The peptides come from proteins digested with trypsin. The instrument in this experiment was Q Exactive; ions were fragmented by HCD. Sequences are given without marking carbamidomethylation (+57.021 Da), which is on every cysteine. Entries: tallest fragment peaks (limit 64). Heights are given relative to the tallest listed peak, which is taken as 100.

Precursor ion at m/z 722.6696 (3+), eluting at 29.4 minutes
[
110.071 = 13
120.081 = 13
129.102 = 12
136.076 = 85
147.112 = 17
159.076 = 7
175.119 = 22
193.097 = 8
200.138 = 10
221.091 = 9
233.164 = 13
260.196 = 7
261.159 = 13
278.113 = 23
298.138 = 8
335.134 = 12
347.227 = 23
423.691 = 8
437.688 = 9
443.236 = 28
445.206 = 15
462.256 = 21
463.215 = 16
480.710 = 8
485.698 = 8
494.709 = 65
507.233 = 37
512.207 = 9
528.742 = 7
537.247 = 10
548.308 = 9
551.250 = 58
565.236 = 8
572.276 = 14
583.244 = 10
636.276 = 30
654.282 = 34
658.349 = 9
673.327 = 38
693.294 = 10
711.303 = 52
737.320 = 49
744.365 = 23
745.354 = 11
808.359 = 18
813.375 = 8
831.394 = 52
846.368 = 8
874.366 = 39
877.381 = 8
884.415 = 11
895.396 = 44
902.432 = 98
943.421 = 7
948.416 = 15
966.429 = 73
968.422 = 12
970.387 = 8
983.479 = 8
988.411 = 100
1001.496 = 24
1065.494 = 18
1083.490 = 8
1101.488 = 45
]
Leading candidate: TGHTDAAGYNLVASATEGQM[+15.9949]R
Match confidence: 0.99
Could also be: none
Elemental formula: C88H140N28O34S; Backbone bonds with an ion: 15 of 20; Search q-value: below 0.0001; Stretches of unproven order: T1-G2, H3-D5, G18-M20
Annotated peaks: 110.071 (imm H); 136.076 (imm Y); 159.076 (b2); 175.119 (y1); 193.097 (int. GY-CO); 221.091 (int. GY); 278.113 (int. YN); 335.134 (int. GYN); 437.688 (b9 2+); 443.236 (y4-CH4SO); 485.698 (b10-H2O 2+); 494.709 (b10 2+); 507.233 (y4); 512.207 (b5); 551.250 (b11 2+); 565.236 (b6-H2O); 572.276 (y5-CH4SO); 583.244 (b6); 636.276 (y5); 654.282 (b7); 673.327 (y6-CH4SO); 693.294 (b8-H2O); 711.303 (b8); 737.320 (y6); 744.365 (y7-CH4SO); 808.359 (y7); 831.394 (y8-CH4SO); 846.368 (a9); 874.366 (b9); 877.381 (y8-H2O); 895.396 (y8); 902.432 (y9-CH4SO); 948.416 (y9-H2O); 966.429 (y9); 970.387 (b10-H2O); 988.411 (b10); 1001.496 (y10-CH4SO); 1065.494 (y10); 1083.490 (b11-H2O); 1101.488 (b11)